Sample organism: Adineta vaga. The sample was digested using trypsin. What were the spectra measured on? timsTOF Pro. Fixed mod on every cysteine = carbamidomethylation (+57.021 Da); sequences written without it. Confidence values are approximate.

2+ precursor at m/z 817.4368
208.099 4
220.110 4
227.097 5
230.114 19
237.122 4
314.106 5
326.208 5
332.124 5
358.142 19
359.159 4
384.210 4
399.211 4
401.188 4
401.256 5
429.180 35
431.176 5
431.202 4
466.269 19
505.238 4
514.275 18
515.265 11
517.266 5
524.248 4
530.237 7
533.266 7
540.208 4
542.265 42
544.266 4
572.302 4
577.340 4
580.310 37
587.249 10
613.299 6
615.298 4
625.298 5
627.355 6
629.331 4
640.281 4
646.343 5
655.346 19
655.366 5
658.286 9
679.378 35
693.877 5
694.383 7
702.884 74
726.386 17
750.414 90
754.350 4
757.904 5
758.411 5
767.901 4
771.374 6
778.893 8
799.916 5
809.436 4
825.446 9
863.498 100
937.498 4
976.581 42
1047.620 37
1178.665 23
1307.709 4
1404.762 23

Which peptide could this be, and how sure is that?
TQPEMAILAVNTFAK, probability 0.99

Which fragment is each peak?
y4	466.27
y5 +N	580.31
y6 +V	679.38
y7 +A	750.41
y8 +L	863.50
y9 +I	976.58
y10 +A	1047.62
y11 +M	1178.67
y12 +E	1307.71
y13 +P	1404.76
y13++	702.88
b2 +TQ	230.11
b5 +PEM	587.25
b6 +A	658.29
b7 +I	771.37
y13-H2O++	693.88
y14-H2O++	757.90
b6-H2O	640.28
b7-NH3	754.35
int. PEM	358.14
int. PEMA	429.18
int. PEMAI	542.27
int. PEMAIL	655.35
y13-H2O++ M+1	694.38
y14-H2O++ M+1	758.41

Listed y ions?
y4, y5, y6, y7, y8, y9, y10, y11, y12 and y13.